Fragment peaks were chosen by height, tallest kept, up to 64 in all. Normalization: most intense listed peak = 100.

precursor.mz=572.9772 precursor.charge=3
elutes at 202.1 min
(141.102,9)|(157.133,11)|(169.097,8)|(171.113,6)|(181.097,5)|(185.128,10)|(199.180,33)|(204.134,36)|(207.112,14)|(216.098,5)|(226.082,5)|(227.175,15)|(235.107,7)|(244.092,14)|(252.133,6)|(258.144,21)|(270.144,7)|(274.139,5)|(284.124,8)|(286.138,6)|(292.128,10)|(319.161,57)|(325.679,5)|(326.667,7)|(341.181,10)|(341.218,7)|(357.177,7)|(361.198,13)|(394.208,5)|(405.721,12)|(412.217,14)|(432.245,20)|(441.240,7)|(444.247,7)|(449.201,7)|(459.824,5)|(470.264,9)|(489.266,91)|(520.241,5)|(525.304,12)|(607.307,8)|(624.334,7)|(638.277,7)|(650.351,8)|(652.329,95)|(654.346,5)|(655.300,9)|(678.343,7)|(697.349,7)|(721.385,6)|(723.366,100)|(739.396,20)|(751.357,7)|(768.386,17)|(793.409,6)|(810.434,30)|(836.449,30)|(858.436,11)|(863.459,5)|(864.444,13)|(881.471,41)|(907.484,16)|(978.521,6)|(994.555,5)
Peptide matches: {"IINEPTAAAIAYGLDKG": "99%"}
Modifications: none; Formula: C77H125N19O25; Calculated mass: 1715.9094 Da; Error: +0.2 ppm; Matched intensity: 81%; Cleavages seen: 12 of 16; Taxon: Homo sapiens; Observed mass: 1715.910 Da; Stretches of unproven order: P5-A7, K16-G17
Fragment annotation:
(141.102,9) <none>|(157.133,11) <internal AI-28>|(169.097,8) <none>|(171.113,6) <internal GL>|(181.097,5) <none>|(185.128,10) <internal AI>|(199.180,33) <a2>|(204.134,36) <y2>|(207.112,14) <internal AY-28>|(216.098,5) <internal NE-28>|(226.082,5) <internal NE-18>|(227.175,15) <b2>|(235.107,7) <internal AY>|(244.092,14) <internal NE>|(252.133,6) <internal PTA-18>|(258.144,21) <none>|(270.144,7) <internal PTA>|(274.139,5) <none>|(284.124,8) <none>|(286.138,6) <internal GLD>|(292.128,10) <internal AYG>|(319.161,57) <y3>|(325.679,5) <none>|(326.667,7) <y6^2+>|(341.181,10) <internal PTAA>|(341.218,7) <b3>|(357.177,7) <internal INE>|(361.198,13) <none>|(394.208,5) <none>|(405.721,12) <none>|(412.217,14) <internal PTAAA>|(432.245,20) <y4>|(441.240,7) <none>|(444.247,7) <none>|(449.201,7) <internal YGLD>|(459.824,5) <none>|(470.264,9) <b4>|(489.266,91) <y5>|(520.241,5) <none>|(525.304,12) <internal PTAAAI>|(607.307,8) <none>|(624.334,7) <y13^2+>|(638.277,7) <none>|(650.351,8) <b6-18>|(652.329,95) <y6>|(654.346,5) <none>|(655.300,9) <none>|(678.343,7) <none>|(697.349,7) <none>|(721.385,6) <b7-18>|(723.366,100) <y7>|(739.396,20) <b7>|(751.357,7) <none>|(768.386,17) <none>|(793.409,6) <b8-17>|(810.434,30) <b8>|(836.449,30) <y8>|(858.436,11) <none>|(863.459,5) <b9-18>|(864.444,13) <b9-17>|(881.471,41) <b9>|(907.484,16) <y9>|(978.521,6) <y10>|(994.555,5) <b10>

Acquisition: The sample derives from Homo sapiens. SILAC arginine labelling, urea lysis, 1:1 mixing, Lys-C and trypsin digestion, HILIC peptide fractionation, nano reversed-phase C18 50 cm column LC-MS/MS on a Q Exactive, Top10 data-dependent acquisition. Conditions of this sample: strain: U2OS; material: whole cell lysate; method: SILAC (light vs heavy arginine), Q Exactive Top10 DDA. These are HCD spectra.